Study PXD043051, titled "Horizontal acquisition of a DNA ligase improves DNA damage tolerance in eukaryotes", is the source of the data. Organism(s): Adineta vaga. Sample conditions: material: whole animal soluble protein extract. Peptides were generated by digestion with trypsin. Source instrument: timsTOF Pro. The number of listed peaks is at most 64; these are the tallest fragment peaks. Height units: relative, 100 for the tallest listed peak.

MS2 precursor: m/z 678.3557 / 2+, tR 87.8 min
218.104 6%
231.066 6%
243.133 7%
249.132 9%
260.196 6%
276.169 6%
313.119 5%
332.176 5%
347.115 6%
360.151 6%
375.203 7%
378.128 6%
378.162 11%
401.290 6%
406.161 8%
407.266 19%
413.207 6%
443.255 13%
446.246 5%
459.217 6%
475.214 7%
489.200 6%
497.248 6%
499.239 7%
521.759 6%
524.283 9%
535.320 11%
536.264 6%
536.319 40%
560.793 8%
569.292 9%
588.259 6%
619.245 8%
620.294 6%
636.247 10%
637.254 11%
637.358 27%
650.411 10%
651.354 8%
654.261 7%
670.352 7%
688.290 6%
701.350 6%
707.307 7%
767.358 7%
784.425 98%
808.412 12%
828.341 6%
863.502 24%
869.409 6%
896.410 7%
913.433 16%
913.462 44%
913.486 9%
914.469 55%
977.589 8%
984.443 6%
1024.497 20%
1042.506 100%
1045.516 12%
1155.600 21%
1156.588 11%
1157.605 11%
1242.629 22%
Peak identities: 243.133 = int(LE) | 260.196 = y2+ | 406.161 = int(EEF) | 407.266 = y3+ | 443.255 = b4+ | 521.759 = y8++ | 536.319 = y4+ | 569.292 = y9-H2O++ | 637.358 = y5+ | 701.350 = b6-H2O+ | 784.425 = y6+ | 913.462 = y7+ | 1024.497 = y8-H2O+ | 1042.506 = y8+ | 1155.600 = y9+ | 1242.629 = y10+
Ranked matches:
1. LSLEEFTEFIK	0.99
Chemical formula: C64H98N12O20
Monoisotopic mass: 1354.7020 Da
Intensity explained: 51%
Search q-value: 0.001
Measured neutral mass: 1354.697 Da
Specificity: one end was not made by the enzyme
Residues whose order the peaks leave open: I10-K11